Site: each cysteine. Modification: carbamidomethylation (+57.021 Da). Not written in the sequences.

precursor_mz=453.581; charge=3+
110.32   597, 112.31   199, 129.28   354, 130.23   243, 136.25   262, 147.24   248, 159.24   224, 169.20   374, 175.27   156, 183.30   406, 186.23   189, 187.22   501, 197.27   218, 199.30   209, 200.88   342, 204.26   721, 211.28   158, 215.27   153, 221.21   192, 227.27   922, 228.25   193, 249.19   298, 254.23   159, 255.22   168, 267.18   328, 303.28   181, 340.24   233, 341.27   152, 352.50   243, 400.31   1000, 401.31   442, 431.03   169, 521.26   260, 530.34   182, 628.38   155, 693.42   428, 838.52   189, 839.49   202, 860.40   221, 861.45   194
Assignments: 147.24 [y1 +K], 204.26 [y2 +G], 303.28 [y3 +V], 400.31 [y4 +P], 200.88 [y4^2], 628.38 [y6 +EV], 838.52 [y8 +PI], 255.22 [b2 +[Delta:H(2)C(2)]-DL], 521.26 [b4 +EH], 860.40 [b7 +PIE], 431.03 [b7^2], 129.28 [y1-H2O], 186.23 [y2-H2O], 227.27 [a2], 110.32 [H immonium]
Peptide call: [Delta:H(2)C(2)]-DLEHPIEVPVGK
Conf.: 0.85
Monoisotopic mass: 1357.7242 Da
Neutral mass: 1357.721 Da
Order not shown by the fragments: D1-L2, E3-H4, P5-I6

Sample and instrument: The biological material was derived from Salmonella phage SPN3US. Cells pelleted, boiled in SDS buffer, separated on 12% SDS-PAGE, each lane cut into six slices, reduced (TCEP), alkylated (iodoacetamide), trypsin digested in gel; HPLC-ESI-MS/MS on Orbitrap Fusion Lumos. Sample details: material: cells; medium: M9CA medium with glucose. Digest: trypsin. Run on Orbitrap Fusion Lumos. The fragment scans are low resolution (about ±0.5 m/z).